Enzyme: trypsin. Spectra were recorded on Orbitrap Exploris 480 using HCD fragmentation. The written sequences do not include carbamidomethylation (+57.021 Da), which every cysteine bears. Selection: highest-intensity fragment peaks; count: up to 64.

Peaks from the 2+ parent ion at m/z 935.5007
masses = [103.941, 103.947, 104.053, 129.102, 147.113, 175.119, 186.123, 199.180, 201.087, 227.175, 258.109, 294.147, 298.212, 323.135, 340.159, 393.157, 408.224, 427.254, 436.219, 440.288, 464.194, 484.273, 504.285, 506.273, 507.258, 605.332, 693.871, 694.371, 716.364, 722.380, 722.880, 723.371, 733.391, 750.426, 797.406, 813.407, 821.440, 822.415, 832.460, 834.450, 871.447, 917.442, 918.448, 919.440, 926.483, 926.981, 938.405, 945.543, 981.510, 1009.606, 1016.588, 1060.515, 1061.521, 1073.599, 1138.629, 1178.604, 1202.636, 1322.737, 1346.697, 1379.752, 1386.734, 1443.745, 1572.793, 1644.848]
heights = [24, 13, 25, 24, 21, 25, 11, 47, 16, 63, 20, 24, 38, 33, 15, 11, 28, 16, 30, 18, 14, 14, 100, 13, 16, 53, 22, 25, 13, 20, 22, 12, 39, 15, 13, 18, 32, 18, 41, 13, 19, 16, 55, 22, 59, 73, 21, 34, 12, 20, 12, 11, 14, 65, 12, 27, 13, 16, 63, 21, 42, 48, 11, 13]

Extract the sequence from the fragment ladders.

The neutral mass of the precursor (m/z 935.5007, 2+) is 1868.987 Da.

y-ion series, C-terminus onward, starting at 19.018 (water plus a proton):
y1 147.113: +128.095 = K
y2 294.147: +147.034 = M(+15.99)
y4 504.285: +210.138 = a gap (could be L/I + P, in either order)
y5 605.332: +101.047 = T
y6 733.391: +128.059 = Q
y7 832.460: +99.069 = V
y8 945.543: +113.083 = L/I
y9 1016.588: +71.045 = A
y10 1073.599: +57.011 = G
y11 1202.636: +129.037 = E
y13 1386.734: +184.098 = a gap (could be P + S, in either order)
y14 1443.745: +57.011 = G
y15 1572.793: +129.048 = E
MH+ minus the last y ion: 297.20 = a stretch that the mass alone does not identify

b ions read from the N-terminal end; the starting point is a proton (1.007):
b2 227.175: +226.168 = maybe L/I + L/I
b3 298.212: +71.037 = A
b4 427.254: +129.042 = E
b5 484.273: +57.019 = G
b 797.406: +313.133 = a stretch that the mass alone does not identify

Partial sequence: {226.168}AEG{184.098}EGALVQT{210.138}M(+15.99)K. L stands for leucine or isoleucine, which have the same mass.

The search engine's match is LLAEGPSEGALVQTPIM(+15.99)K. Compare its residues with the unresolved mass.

Gap 226.168 -> LL (226.168)
Gap 184.098 -> PS (184.085)
Gap 210.138 -> PI (210.137)
Total: 1868.992 Da calculated, 1868.987 Da from the precursor.

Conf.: confident, 99%
Annotated peaks:
  104.053 immonium M
  129.102 y1-H2O
  147.113 y1
  199.180 a2
  201.087 internal-AE
  227.175 b2
  258.109 internal-AEG
  294.147 y2
  298.212 b3
  427.254 b4
  440.288 y4-CH4SO
  484.273 b5
  504.285 y4
  605.332 y5
  693.871 y13(2+)
  694.371 y13(2+) 13C
  716.364 y6-NH3
  722.380 y14(2+)
  722.880 y14(2+) 13C
  733.391 y6
  797.406 b8
  813.407 y16-H2O(2+)
  822.415 y16(2+)
  832.460 y7
  926.981 precursor-NH3(2+)
  945.543 y8
  1009.606 y10-CH4SO
  1016.588 y9
  1073.599 y10
  1202.636 y11
  1322.737 y13-CH4SO
  1379.752 y14-CH4SO
  1386.734 y13
  1443.745 y14
  1572.793 y15